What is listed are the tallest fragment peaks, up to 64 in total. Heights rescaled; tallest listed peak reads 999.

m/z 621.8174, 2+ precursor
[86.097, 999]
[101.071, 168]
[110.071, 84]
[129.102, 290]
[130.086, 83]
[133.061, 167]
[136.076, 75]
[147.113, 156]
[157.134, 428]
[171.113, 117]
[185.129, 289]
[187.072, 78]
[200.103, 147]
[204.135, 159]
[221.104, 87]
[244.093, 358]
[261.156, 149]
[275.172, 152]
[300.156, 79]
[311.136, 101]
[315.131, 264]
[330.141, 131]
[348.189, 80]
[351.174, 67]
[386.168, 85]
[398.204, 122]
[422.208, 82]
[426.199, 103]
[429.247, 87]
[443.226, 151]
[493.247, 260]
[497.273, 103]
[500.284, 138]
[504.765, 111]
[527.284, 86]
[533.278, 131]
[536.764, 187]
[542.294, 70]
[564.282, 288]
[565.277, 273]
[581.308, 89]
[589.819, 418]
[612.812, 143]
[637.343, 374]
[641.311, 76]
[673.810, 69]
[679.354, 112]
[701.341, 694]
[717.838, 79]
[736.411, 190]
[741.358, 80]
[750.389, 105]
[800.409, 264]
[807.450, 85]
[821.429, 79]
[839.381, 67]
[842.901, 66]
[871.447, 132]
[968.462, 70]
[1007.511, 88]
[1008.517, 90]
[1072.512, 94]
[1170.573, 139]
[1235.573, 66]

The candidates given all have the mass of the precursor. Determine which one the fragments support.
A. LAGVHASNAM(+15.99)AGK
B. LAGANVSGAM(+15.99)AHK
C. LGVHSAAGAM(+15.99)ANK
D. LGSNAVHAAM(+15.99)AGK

Option D.

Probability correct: 99%
Fragment assignments:
147.11: y1+
204.14: y2+
275.17: y3+
422.21: y4+
493.25: y5+
564.28: y6+
701.34: y7+
351.17: y7++
800.41: y8+
871.45: y9+
1072.51: y11+
536.76: y11++
565.28: y12++
171.11: b2+
443.23: b5+
542.29: b6+
679.35: b7+
750.39: b8+
821.43: b9+
968.46: b10+
129.10: y1-H2O+
130.09: y1-NH3+
429.25: y5-CH4SO+
500.28: y6-CH4SO+
637.34: y7-CH4SO+
736.41: y8-CH4SO+
807.45: y9-CH4SO+
1008.52: y11-CH4SO+
504.77: y11-CH4SO++
533.28: y12-CH4SO++
426.20: b5-NH3+
589.82: precursor-CH4SO++
612.81: precursor-H2O++
330.14: internal GSNA
86.10: imm(L/I)
110.07: imm(H)